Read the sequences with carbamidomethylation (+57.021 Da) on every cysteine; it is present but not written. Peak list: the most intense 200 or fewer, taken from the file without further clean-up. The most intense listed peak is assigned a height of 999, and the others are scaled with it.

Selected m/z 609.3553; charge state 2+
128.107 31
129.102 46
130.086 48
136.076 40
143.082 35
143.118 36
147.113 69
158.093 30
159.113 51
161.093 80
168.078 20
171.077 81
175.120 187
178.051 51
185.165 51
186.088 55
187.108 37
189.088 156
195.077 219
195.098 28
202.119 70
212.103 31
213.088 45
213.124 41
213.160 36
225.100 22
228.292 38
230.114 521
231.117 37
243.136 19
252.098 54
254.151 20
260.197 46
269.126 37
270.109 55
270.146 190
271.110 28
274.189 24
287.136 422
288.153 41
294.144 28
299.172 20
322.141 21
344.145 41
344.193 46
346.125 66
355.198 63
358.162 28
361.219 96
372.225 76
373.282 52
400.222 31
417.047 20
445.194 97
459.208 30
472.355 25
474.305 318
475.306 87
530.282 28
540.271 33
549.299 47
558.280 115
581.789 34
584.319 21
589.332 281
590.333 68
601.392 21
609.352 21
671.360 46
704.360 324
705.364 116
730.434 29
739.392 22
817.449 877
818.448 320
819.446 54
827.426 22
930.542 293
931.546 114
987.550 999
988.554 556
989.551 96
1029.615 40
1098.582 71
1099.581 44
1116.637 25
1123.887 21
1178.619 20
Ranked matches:
1. TSVLSEEVILK, 99%
Chemical formula: C54H96N12O19
Calculated monoisotopic mass: 1216.6915 Da
Mass error: +3.8 ppm
Protein match: Eukaryotic initiation factor 5C (778502, A0FDQ2)
Position in protein: 370-380
Protein's organism: Bombyx mori
Measured neutral mass: 1216.696 Da
Order not shown by the fragments: L4-S5
Assigned peaks:
y1-H2O: 129.102
y1-NH3: 130.086
y1: 147.113
a2: 161.093
b2-H2O: 171.077
b2: 189.088
y2: 260.197
b3-H2O: 270.146
b3: 288.153
y3: 373.282
y4: 472.355
y5: 601.392
precursor²⁺: 609.352
y6: 730.434
b8-H2O: 827.426
y8: 930.542
y8 iso1: 931.546
y9: 1029.615
y10: 1116.637

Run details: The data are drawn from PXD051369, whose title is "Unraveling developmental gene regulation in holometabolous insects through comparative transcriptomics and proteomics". The sample derives from Bombyx mori. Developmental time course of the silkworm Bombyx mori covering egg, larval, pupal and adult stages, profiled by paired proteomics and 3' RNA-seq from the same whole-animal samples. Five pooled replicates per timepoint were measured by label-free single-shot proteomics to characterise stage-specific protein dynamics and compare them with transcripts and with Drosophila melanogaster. Digestion was done with trypsin. For these measurements the instrument was Orbitrap Exploris 480 and fragmentation was done by HCD.